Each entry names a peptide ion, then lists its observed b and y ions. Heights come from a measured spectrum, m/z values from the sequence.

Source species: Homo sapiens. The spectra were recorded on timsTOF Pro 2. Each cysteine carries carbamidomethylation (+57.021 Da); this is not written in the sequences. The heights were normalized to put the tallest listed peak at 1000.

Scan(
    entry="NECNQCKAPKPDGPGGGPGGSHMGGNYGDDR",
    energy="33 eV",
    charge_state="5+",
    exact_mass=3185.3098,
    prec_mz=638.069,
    Mz=[244.093,290.146,462.194,646.225,661.763,795.821,796.322,798.848,853.344,872.858,984.384,1419.571],
    height=[179,716,179,612,702,836,522,702,1000,403,537,343],
    annotation=["b2","y2","y4","b5","y13 2+","y17 2+","y7","b14 2+","y8","y19 2+","y9","y14"]
)

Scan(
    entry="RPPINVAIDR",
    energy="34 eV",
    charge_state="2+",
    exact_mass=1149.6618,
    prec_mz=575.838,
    Mz=[254.161,290.146,464.298,474.267,578.341,677.409,687.378,748.446,800.462,861.531,897.515,976.557,994.568],
    height=[600,553,341,694,694,118,424,282,118,141,259,129,1000],
    annotation=["b2","y2","b4","y4","b5","b6","y6","b7","y7","b8","y8","b9","y9"]
)

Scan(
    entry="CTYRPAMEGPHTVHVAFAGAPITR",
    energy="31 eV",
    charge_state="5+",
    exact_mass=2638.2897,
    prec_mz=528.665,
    Mz=[276.167,339.655,375.174,389.251,425.149,486.303,505.215,533.726,557.341,570.320,581.250,582.252,614.362,650.782,678.303,685.399,701.306,749.340,750.840,819.369,832.468,903.505,904.422,1009.423,1066.444,1163.497,1300.556],
    height=[75,292,311,261,124,1000,317,516,130,62,280,168,143,62,335,75,466,397,516,273,323,304,193,62,186,93,329],
    annotation=["y2","b5 2+","b6 2+","y3","b3","y4","b8 2+","b9 2+","y5","y11 2+","b4","b10 2+","y6","b11 2+","b5","y7","b12 2+","b6","b13 2+","b14 2+","y8","y9","b16 2+","b8","b9","b10","b11"]
)